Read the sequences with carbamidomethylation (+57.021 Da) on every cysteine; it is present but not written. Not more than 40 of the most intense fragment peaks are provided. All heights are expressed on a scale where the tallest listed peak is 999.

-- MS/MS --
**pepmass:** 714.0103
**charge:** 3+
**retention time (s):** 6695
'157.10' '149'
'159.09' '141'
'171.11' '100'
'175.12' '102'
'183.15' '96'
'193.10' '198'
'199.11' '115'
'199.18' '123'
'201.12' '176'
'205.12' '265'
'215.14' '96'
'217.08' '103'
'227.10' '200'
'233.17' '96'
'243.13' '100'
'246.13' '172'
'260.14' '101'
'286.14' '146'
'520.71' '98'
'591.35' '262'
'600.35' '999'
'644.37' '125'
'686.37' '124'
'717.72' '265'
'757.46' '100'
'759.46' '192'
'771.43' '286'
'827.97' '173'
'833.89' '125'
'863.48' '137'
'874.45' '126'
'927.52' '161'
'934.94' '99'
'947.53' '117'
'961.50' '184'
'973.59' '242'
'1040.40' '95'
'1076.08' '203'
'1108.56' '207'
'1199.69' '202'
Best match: CIDDGHVDQLLEIIQDEK [0.50]; GITWGEDTLM(ox)EYLENPKK [0.05]
More than one sequence is compatible with the scan.
Measured neutral mass: 2139.009 Da
Peak labels (top candidate): 874.45 is y7 | 1040.40 is b9 | 520.71 is b9++ | 246.13 is a2

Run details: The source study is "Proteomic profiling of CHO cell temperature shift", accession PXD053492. Sample species: Cricetulus griseus. Experimental condition: strain: CHO-K1 (monoclonal antibody producing); material: cells; medium: SFM-II; treatment: temperature shift to 31 °C. Proteolytic enzyme: trypsin. Run on Orbitrap Eclipse, fragmented with HCD.